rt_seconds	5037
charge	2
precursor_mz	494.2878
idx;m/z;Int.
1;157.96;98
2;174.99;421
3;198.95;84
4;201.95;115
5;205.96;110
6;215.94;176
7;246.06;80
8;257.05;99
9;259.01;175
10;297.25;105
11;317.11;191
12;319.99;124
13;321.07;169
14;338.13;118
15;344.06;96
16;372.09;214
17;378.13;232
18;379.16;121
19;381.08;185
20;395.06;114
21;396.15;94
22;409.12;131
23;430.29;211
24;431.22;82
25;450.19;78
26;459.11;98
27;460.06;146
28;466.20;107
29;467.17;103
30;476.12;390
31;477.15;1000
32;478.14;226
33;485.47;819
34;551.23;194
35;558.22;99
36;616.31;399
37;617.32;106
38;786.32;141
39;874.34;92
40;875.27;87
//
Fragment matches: {"y2": 246.06, "y4^2": 215.94, "a2": 174.99, "b3 or y3": 317.11, "y4 or b4": 430.29, "b5 or y5": 558.22, "precursor-H2O^2": 485.47}
Peptide: MANLQLAVK
Probability correct: 55%
Could also be: something else (45%)

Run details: Sample from Escherichia coli. Experimental condition: material: cells. The digestion used trypsin. Spectra were recorded on LTQ Orbitrap Elite using CID fragmentation. Expect fragment mass errors of up to 0.5 m/z.